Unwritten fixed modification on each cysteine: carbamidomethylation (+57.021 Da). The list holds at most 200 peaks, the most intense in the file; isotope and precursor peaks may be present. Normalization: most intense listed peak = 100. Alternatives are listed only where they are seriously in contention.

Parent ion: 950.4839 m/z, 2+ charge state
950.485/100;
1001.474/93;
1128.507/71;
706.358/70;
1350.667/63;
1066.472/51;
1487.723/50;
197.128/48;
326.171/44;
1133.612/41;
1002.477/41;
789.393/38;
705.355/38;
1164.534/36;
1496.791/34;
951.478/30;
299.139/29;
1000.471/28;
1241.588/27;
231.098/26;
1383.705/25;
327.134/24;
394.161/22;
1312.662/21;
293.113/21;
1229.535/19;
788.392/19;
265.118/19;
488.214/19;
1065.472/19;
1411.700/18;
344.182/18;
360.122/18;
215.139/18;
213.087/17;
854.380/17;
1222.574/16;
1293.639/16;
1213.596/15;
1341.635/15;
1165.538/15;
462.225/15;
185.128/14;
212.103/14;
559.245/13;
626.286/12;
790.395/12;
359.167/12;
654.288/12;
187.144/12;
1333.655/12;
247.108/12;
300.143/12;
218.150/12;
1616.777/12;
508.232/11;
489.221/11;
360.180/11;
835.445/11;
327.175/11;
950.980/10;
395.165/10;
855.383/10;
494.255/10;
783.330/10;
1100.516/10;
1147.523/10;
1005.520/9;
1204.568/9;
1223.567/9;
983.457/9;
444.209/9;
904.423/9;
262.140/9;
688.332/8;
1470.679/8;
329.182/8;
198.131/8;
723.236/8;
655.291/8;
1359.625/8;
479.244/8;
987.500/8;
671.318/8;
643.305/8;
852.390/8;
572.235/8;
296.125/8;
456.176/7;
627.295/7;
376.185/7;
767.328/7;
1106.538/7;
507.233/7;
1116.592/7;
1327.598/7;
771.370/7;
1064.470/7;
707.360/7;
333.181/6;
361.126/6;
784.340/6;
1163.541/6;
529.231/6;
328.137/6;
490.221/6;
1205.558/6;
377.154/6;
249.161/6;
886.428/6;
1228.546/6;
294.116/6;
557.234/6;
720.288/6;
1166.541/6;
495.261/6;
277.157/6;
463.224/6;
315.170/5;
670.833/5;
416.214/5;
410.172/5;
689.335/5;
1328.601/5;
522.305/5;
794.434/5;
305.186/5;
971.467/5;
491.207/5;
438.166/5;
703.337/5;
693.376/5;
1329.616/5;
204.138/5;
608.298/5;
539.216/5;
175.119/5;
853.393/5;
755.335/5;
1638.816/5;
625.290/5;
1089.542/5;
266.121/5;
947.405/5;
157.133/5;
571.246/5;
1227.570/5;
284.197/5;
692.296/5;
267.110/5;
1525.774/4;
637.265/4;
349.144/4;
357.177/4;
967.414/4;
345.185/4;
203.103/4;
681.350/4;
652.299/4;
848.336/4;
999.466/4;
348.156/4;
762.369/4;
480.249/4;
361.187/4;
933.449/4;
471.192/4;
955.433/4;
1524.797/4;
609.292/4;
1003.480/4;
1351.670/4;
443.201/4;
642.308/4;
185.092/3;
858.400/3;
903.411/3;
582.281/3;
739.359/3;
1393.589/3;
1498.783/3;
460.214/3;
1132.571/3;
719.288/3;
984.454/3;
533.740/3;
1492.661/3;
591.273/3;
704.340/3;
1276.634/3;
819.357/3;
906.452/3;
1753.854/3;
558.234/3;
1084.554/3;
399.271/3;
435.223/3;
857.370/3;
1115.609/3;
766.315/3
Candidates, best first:
#1 IAVEHGCPLEIVAINDK, carrying a sodium ion in place of a proton (+21.982 Da) at an undetermined site (confidence 0.90)
Observed mass: 1898.953 Da
Marked peaks:
950.49 precursor^2+
1128.51 b10
706.36 b13^2+
1350.67 y12
1487.72 y13
1133.61 y10
1496.79 a14
1241.59 b11
1383.71 a13
1411.70 b13
1293.64 y11
1213.60 a11
185.13 b2
1333.66 y12-NH3
1616.78 y14
950.98 precursor^2+ isotope
1100.52 a10
262.14 y2
1470.68 y13-NH3
376.19 y3
1116.59 y10-NH3
670.83 b12^2+
1638.82 b15
157.13 a2
284.20 b3
1524.80 b14
1351.67 y12 isotope
1276.63 y11-NH3
906.45 y8-NH3
1753.85 b16
435.22 int(E(+21.98)IVA)
1115.61 y10-H2O

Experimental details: Recorded for this sample: organism: Cuerna striata; material: spermatostyles (pooled from several males); extract: SDS-PAGE gel slice, in-gel tryptic digest; fraction: gel slice 2. Enzyme: trypsin. Analysis was carried out on Orbitrap Fusion Lumos.